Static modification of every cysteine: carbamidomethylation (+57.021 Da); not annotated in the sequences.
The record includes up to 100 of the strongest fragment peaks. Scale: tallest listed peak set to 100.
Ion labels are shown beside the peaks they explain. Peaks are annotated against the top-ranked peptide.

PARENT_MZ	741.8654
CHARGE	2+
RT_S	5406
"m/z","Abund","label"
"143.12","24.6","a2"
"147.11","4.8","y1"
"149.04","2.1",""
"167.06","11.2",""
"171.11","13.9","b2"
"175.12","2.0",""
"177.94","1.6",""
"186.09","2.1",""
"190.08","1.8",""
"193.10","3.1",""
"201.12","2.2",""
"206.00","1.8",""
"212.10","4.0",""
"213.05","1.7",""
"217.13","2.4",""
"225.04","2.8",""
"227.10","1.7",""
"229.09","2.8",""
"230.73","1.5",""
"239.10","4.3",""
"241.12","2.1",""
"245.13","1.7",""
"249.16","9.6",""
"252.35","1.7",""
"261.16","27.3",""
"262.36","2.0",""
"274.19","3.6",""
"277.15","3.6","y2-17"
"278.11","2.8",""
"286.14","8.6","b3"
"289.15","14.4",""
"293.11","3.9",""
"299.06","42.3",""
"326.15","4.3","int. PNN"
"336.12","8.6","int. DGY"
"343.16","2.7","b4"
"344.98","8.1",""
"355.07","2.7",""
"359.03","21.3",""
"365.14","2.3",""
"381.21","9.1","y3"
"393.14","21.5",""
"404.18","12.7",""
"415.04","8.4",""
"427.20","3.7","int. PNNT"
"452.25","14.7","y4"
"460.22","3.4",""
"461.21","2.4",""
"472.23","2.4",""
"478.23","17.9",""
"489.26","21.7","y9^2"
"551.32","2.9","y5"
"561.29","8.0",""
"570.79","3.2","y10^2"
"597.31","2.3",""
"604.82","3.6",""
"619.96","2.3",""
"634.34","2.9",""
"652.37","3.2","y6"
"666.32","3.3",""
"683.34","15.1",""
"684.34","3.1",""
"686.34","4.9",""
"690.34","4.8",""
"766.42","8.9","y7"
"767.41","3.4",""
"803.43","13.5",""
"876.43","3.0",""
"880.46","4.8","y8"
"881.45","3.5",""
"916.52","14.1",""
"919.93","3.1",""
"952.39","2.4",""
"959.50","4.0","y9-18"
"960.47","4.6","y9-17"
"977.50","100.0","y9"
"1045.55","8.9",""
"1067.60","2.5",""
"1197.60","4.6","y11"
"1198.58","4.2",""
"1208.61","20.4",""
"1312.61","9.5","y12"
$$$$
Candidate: GIDGYPNNTVASFK
Est. probability: 99%
PTMs: none
Calculated monoisotopic mass: 1481.7151 Da
Precursor mass error: +0.8 ppm
Explained intensity: 40%
Backbone bonds with an ion: 11 of 13
Order not fixed by the main ion series: G1-I2, S12-F13

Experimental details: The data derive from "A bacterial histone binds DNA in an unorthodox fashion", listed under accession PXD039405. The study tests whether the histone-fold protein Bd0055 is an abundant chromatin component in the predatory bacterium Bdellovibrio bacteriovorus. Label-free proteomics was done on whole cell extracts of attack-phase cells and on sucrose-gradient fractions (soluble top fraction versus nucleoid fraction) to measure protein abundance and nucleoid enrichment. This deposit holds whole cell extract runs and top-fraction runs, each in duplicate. The sample: organism: Bdellovibrio bacteriovorus; material: cells; extract: whole cell extract; method: Q Exactive, HCD, 120 min gradient. The protein sample was treated with trypsin for digestion. The method of fragmentation was HCD.